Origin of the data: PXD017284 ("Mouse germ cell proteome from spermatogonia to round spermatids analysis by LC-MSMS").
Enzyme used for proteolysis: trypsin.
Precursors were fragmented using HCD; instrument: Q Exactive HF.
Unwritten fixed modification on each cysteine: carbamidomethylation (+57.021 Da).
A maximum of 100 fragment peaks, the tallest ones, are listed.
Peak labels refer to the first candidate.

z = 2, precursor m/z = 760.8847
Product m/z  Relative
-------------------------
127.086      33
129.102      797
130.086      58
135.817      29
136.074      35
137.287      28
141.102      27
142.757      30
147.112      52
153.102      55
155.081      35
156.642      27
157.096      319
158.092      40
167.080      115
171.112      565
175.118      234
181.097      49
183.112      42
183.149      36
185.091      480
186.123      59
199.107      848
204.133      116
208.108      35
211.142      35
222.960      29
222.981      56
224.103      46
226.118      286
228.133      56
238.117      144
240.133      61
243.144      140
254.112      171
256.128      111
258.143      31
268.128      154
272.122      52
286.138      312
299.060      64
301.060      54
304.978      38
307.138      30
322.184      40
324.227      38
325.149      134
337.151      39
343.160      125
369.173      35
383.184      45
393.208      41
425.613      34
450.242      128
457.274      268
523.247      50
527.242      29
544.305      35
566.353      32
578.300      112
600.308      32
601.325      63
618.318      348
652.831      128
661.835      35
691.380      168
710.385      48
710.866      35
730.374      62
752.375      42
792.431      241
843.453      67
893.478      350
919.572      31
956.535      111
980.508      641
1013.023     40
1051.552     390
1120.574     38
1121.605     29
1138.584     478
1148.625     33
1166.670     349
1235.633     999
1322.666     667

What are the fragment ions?
157.096 [internal PS-28], 158.092 [y1-17], 167.080 [internal PS-18], 171.112 [a2], 175.118 [y1], 181.097 [b2-18], 185.091 [internal PS], 199.107 [b2], 238.117 [internal PSA-18], 254.112 [internal SPS-18], 256.128 [internal PSA], 258.143 [a3], 268.128 [b3-18], 272.122 [internal SPS], 286.138 [b3], 322.184 [y2], 343.160 [internal SPSA], 369.173 [internal PSPS], 450.242 [y3], 523.247 [b6-18], 527.242 [internal PSPSAS], 578.300 [y4], 618.318 [y11^2], 652.831 [y12-18^2], 661.835 [y12^2], 691.380 [y5], 752.375 [p-17^2], 792.431 [y6], 893.478 [y7], 980.508 [y8], 1051.552 [y9], 1120.574 [y10-18], 1138.584 [y10], 1235.633 [y11], 1322.666 [y12]

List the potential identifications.
TPSPSASTTLQQFR
Assignment confidence: 0.99
Probably mixed in: LNKPILLEGSPGVGK (2+), giving 147.112 [y1], 204.133 [y2], 228.133 [b2], 457.274 [y5], 544.305 [y6], 601.325 [y7], 843.453 [y9], 956.535 [y10], 1166.670 [y12]